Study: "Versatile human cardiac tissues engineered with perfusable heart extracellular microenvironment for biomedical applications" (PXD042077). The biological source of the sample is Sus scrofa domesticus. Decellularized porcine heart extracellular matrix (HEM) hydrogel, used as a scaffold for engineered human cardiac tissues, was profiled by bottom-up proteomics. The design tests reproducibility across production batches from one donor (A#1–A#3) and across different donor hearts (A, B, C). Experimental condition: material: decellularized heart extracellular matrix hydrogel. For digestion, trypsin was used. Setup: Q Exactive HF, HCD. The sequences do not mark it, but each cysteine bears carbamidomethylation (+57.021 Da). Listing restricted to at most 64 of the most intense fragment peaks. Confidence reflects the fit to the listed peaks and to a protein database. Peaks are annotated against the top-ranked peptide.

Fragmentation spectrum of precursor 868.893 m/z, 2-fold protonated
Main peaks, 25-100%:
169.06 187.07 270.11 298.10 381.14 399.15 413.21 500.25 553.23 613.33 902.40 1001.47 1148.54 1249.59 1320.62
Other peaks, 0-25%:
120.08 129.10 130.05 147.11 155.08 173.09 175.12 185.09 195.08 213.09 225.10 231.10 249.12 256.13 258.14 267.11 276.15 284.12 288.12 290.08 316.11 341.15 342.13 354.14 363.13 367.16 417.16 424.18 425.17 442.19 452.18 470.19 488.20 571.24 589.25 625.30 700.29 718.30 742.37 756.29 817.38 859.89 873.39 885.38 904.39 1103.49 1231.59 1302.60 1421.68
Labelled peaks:
y1 +K 147.11
y2 +E 276.15
y3 +H 413.21
y4 +S 500.25
y5 +L 613.33
y6 +E 742.37
y7 +C 902.40
y8 +V 1001.47
y9 +F 1148.54
y10 +T 1249.59
y10++ 625.30
y11 +A 1320.62
y12 +T 1421.68
b2 +EG 187.07
b3 +E 316.11
b4 +T 417.16
b5 +A 488.20
b6 +T 589.25
y1-H2O 129.10
y2-H2O 258.14
y7-NH3 885.38
y10-H2O 1231.59
y11-H2O 1302.60
b2-H2O 169.06
b3-H2O 298.10
b4-H2O 399.15
b5-H2O 470.19
b6-H2O 571.24
b7-H2O 718.30
b8-H2O 817.38
a3 288.12
precursor-H2O++ 859.89
internal TA-H2O 155.08
internal TA 173.09
internal ET-H2O 213.09
internal SH 225.10
internal ET 231.10
internal TF 249.12
internal HE 267.11
internal CE 290.08
internal SHE 354.14
imm F 120.08
Assignment: EGETATFVCELSHEK 99%
Mods: only the fixed ones
Chemical formula: C73H113N19O28S
Calculated mass: 1735.7723 Da
Backbone bonds with an ion: 13 of 14
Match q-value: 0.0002
Neutral mass: 1735.771 Da
Order taken from the database: E1-G2